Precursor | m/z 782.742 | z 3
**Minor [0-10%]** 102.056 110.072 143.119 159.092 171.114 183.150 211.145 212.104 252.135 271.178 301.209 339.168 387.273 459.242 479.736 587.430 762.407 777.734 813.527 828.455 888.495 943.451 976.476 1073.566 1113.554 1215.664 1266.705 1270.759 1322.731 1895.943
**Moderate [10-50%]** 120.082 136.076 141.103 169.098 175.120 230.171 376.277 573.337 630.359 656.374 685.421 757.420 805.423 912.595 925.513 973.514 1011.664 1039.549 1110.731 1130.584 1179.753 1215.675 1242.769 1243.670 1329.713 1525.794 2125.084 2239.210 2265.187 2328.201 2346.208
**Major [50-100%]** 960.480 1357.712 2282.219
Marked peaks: y1 +R = 175.12; y3 +VI = 387.27; y5 +GE = 573.34; b1 +(tmt)-A = 301.21; b4 +IRD = 685.42; b6 +C(cam)D = 960.48; b7 +L = 1073.57; b8 +G = 1130.58; b9 +L = 1243.67; b10 +N = 1357.71; b12 +PA = 1525.79; y2-NH3 = 271.18; y6-CH4SO = 656.37; y7-CH4SO = 757.42; y8-CH4SO = 828.46; y9-CH4SO = 925.51; y10-CH4SO = 1039.55; b6-NH3 = 943.45; b8-NH3 = 1113.55; b13-NH3++ = 805.42; b16-CH4SO = 1895.94; a9 = 1215.68; a10 = 1329.71; parent = 2346.21; imm E = 102.06; tag ion = 230.17
Leading candidate: (tmt)-AIRDC(cam)DLGLNPATM(ox)GEVIR 98%
Elemental formula: C95[13C]4H169N28[15N]O32S2
Explained intensity: 52%
From protein: Ribosome-recycling factor (frr, Q0KA19)
Position in protein: 82-100
Organism: Cupriavidus necator
Measured neutral mass: 2345.204 Da
Order not shown by the fragments: I2-D4, C5-D6, P11-A12, T13-M14, G15-E16, V17-I18

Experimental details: Organism of origin: Cupriavidus necator H16. Sample conditions: strain: H16; material: cells. Digest: trypsin. Recorded on Q Exactive. Charge deconvolution was applied to those fragments whose charge was readable.